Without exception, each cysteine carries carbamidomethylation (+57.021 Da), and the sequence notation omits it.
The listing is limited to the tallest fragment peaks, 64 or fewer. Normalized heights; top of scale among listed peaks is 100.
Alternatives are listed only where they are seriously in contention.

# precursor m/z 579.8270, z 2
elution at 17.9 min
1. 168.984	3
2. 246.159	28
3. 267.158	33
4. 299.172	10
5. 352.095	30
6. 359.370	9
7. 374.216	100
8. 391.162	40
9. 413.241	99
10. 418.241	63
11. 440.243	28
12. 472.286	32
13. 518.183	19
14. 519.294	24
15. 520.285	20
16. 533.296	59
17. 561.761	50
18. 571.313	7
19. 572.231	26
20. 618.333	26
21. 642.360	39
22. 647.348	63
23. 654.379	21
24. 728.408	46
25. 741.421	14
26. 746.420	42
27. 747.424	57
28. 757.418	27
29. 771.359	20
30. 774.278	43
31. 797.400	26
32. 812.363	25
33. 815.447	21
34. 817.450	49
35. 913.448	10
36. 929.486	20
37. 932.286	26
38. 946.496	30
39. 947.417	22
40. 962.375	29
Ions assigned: 246.159 (y2+) | 418.241 (y4+) | 519.294 (y5+) | 647.348 (y6+) | 746.420 (y7+) | 817.450 (y8+) | 946.496 (y9+) | 413.241 (b4+) | 741.421 (b7+) | 728.408 (y7-H2O+) | 929.486 (y9-NH3+) | 571.313 (precursor-NH3++) | 299.172 (AVQ internal)
Top candidate: LVEAVQTATAR
Probability: 0.99
Mods: none
Elemental formula: C49H87N15O17
Precursor error: -0.9 ppm
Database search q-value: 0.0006
From protein: Uncharacterized protein (CHLRE_03g179901v5, A0A2K3DXQ3)
Protein positions: 299-309
Species: Chlamydomonas reinhardtii
Residues whose order the peaks leave open: L1-V2, A8-T9, A10-R11

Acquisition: Sample source (organism): Chlamydomonas reinhardtii. Recorded for this sample: material: purified mitochondria; extract: immunoprecipitation eluate. Digested with trypsin. Instrument | Q Exactive.